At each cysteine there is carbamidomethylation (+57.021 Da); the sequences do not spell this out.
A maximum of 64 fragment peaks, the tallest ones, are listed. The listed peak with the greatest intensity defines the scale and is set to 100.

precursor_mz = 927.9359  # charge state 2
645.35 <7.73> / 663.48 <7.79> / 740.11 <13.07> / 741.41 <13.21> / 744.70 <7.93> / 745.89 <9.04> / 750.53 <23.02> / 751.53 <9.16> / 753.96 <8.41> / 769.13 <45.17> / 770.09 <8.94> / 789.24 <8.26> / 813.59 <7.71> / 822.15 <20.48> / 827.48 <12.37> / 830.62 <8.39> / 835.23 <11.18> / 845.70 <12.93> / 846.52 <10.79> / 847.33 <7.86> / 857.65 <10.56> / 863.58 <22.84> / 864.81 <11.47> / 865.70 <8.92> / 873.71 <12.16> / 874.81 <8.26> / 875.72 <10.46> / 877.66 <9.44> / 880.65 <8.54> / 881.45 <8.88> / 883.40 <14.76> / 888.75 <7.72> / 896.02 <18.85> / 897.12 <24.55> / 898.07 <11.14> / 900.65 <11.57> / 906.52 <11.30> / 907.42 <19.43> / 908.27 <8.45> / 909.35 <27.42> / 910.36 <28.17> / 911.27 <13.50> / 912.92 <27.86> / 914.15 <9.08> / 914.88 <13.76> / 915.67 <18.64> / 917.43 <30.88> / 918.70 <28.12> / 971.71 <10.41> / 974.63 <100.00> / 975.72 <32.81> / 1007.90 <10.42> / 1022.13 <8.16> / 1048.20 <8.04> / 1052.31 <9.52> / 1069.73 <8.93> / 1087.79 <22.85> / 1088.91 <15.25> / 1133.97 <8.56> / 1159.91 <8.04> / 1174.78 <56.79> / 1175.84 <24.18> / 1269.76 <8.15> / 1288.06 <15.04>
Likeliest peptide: STSYEISLGSDEYIYK (90%)
Mods: none | Molecular formula: C83H123N17O31 | Calculated monoisotopic mass: 1853.8571 Da | Precursor mass error: +0.1 ppm | Share of listed intensity explained: 36% | Bond coverage: 6 of 15 | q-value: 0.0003 | Organism: Selaginella moellendorffii | Order not fixed by the main ion series: S1-I6, D11-E12, Y13-K16
What each peak is:
663.48 b6-H2O
750.53 b7-H2O
751.53 b7-H2O 13C
813.59 y6-NH3
830.62 y6
863.58 b8-H2O
917.43 y7
974.63 y8
975.72 y8 13C
1087.79 y9
1088.91 y9 13C
1174.78 y10
1175.84 y10 13C
1269.76 b12

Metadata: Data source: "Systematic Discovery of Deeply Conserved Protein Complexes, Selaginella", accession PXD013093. Origin (species): Selaginella moellendorffii. Sample details: run type: fraction series; material: green tissue; extract: native protein extract, size exclusion chromatography; fraction: SEC fraction 30. Protein digestion was performed with trypsin. Acquired on Orbitrap Fusion Lumos. MS2 resolution: low (0.5 m/z tolerance).